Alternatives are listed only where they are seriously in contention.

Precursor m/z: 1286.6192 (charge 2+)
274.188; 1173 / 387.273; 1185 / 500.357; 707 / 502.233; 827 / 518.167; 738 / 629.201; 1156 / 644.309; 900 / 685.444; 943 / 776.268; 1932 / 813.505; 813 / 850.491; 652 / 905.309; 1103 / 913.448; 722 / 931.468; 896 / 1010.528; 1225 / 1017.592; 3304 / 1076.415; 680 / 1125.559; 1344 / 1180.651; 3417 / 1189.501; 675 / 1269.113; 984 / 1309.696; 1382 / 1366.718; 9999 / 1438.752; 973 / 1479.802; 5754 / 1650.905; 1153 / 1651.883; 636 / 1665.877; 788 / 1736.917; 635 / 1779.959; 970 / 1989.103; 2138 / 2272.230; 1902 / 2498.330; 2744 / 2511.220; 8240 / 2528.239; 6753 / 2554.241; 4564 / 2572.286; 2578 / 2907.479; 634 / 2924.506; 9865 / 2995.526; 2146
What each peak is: 274.188 is y(2) +VR, 387.273 is y(3) +I, 500.357 is y(4) +L, 685.444 is y(6) +NA, 813.505 is y(7) +Q, 1017.592 is y(9) +GF, 1180.651 is y(10) +Y, 1309.696 is y(11) +E, 1366.718 is y(12) +G, 1479.802 is y(13) +L, 1650.905 is y(14) +K[Carbamyl], 1779.959 is y(15) +E, 518.167 is b(4), 629.201 is b(5)-NH3, 776.268 is b(6)-NH3, 905.309 is b(7)-NH3, 1076.415 is b(8)-NH3, 1189.501 is b(9)-NH3
Ranking:
#1 QNC[Carbamidomethyl]DQFEK[Carbamyl]LGEYGFQNALIVR	probable
Modified residues: carbamidomethylation on C3 and carbamylation on K8
Calculated mass: 2571.2176 Da
Precursor mass error: +2.4 ppm
Bond coverage: 13 of 20
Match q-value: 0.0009
From protein: Albumin (ALB, P02769)

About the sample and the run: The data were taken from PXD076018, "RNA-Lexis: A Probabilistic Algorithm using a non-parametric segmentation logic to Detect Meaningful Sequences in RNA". Species: Homo sapiens. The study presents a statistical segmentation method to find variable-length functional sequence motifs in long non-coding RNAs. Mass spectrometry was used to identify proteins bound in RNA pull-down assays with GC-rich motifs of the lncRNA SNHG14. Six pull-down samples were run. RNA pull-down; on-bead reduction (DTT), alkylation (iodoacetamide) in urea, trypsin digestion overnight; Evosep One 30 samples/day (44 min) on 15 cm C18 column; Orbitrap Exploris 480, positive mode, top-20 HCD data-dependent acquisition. Proteolytic enzyme: trypsin. Recorded on Orbitrap Exploris 480. Processing: isotope clusters collapsed and converted to charge 1; other peaks left as measured.